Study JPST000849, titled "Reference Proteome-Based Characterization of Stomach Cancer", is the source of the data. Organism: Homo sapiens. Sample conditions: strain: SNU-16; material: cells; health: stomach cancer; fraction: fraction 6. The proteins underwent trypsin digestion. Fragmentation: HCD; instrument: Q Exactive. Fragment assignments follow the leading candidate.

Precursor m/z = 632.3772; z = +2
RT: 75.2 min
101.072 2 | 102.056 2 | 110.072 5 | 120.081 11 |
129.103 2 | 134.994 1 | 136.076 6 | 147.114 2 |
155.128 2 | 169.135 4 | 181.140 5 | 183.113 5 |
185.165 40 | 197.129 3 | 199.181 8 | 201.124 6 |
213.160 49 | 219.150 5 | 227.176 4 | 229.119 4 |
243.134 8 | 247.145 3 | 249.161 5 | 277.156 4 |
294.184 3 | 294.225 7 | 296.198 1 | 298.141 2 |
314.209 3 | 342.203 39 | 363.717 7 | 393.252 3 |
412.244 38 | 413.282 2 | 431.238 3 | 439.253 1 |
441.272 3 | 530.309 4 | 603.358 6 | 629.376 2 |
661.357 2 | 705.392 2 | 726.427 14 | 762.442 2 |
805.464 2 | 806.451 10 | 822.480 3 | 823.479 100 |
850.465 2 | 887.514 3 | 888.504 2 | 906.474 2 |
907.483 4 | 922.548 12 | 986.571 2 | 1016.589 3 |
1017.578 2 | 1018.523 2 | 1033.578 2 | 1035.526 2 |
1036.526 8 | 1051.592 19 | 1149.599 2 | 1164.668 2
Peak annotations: [(181.140, "y(1)+"), (431.238, "y(3)+"), (530.309, "y(4)+"), (629.376, "y(5)+"), (726.427, "y(6)+"), (363.717, "y(6)++"), (823.479, "y(7)+"), (412.244, "y(7)++"), (922.548, "y(8)+"), (1051.592, "y(9)+"), (1164.668, "y(10)+"), (213.160, "b(2)+"), (342.203, "b(3)+"), (441.272, "b(4)+"), (805.464, "y(7)-H2O+"), (806.451, "y(7)-NH3+"), (1033.578, "y(9)-H2O+"), (185.165, "a(2)+"), (314.209, "a(3)+"), (169.135, "internal-VP-CO"), (197.129, "internal-VP"), (201.124, "internal-EV-CO"), (229.119, "internal-EV"), (243.134, "internal-LE"), (294.184, "internal-VPP"), (296.198, "internal-PVV"), (393.252, "internal-VPPV"), (439.253, "internal-LEVP"), (102.056, "Imm-E"), (136.076, "Imm-Y")]
Leading candidate: VLEVPPVVYSR[Label:13C(6)] - confident
Precursor mass error: +5.4 ppm; Explained intensity: 77%; Cleavages seen: 9 of 10; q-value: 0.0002; Source protein: Cytosolic acyl coenzyme A thioester hydrolase (ACOT7, O00154); Position in protein: 173-183; Neutral mass: 1262.740 Da; Residues whose order the peaks leave open: Y9-S10